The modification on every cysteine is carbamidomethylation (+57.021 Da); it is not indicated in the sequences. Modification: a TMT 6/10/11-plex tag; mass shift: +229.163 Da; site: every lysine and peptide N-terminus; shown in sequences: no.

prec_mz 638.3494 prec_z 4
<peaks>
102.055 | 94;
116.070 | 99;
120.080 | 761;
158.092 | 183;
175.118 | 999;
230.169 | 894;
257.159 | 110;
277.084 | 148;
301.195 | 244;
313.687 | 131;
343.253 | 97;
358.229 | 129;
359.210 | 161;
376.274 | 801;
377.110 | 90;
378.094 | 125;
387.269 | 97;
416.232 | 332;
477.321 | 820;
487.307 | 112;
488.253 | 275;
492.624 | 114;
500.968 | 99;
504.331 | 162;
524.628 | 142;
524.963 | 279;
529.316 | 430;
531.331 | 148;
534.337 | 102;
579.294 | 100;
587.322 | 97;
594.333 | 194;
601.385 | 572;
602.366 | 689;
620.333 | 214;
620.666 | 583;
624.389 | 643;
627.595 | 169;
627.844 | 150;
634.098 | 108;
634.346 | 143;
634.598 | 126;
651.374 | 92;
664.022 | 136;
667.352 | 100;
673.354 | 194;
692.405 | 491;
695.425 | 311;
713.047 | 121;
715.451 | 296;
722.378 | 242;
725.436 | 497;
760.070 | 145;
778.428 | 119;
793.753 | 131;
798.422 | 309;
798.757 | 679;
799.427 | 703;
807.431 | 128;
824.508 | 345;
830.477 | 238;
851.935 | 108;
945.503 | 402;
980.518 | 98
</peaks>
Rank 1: EEVNEKLRDTADGTFLVR - 99%
Formula: C105[13C]8H186N28[15N]2O36 | Calculated monoisotopic mass: 2549.3855 Da | Mass error: -6.7 ppm | Intensity explained: 31% | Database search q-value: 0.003 | Taxon: Mus musculus | Order not fixed by the main ion series: N4-K6, L7-D9, T10-A11, G13-T14, L16-V17
Explained peaks: imm(E) = 102.055, imm(F) = 120.080, y1-NH3 = 158.092, y1 = 175.118, tag ion = 230.169, y2-NH3 = 257.159, b1 = 359.210, y3 = 387.269, b2 = 488.253, b9³⁺ = 524.628, y4 = 534.337, b3 = 587.322, b6²⁺ = 594.333, b12³⁺ = 620.333, precursor-NH3⁴⁺ = 634.098, precursor-NH3⁴⁺ 13C = 634.346, precursor-NH3⁴⁺ 13C2 = 634.598, y12-H2O²⁺ = 673.354, y6 = 692.405, y7 = 807.431

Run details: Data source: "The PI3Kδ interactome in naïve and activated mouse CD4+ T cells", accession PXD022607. Sample species: Mus musculus. Recorded for this sample: material: CD4+ T cell blasts; extract: streptavidin affinity purification; mixed: p110δ-AviTag vs control pull-down, unstimulated vs TCR-stimulated. Cleaved with trypsin. Tandem mass spectra were obtained on Q Exactive Plus by means of HCD fragmentation.